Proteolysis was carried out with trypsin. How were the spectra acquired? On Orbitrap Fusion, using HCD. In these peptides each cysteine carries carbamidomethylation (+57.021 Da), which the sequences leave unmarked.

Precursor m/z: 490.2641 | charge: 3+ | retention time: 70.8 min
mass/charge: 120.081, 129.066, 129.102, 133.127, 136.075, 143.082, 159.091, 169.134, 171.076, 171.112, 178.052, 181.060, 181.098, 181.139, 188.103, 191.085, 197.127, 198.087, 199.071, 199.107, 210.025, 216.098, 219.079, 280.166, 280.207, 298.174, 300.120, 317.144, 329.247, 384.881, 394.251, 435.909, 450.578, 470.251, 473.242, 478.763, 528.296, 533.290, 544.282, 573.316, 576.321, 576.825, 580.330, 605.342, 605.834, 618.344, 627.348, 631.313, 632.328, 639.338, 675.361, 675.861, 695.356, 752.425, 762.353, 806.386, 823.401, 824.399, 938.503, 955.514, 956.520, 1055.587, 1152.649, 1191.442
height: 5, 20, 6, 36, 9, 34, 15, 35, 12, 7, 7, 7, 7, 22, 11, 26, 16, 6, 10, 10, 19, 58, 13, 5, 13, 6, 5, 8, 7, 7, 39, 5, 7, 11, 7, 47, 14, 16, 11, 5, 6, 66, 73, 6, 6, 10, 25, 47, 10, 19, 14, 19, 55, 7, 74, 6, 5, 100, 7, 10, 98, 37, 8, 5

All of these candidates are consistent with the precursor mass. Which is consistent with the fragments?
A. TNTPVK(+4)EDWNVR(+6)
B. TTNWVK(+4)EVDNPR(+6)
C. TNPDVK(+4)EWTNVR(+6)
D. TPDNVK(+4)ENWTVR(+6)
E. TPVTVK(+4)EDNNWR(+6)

Best fit: A

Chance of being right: 99%
Peak identities:
y6+	824.399
y7+	956.520
y4+	580.330
y9++	576.825
b2+	216.098
y5+	695.356
y7++	478.763
y3+	394.251
y8+	1055.587
PV-CO internal	169.134
y10++	627.348
y1+	181.139
y11-NH3++	675.861
PV internal	197.127
imm. W	159.091
y8++	528.296
y11-H2O++	675.361
y2+	280.207
y7-NH3++	470.251
a2+	188.103
y10-H2O++	618.344
b2-NH3+	199.071
TP internal	199.107
b3+	317.144
y9+	1152.649
y7-H2O+	938.503
TP-CO internal	171.112
PVK(+4) internal	329.247
TP-H2O internal	181.098
TPV internal	298.174
y6-H2O+	806.386
b2-H2O+	198.087
b3-NH3+	300.120
TPV-H2O internal	280.166
PVK(+4)ED internal	573.316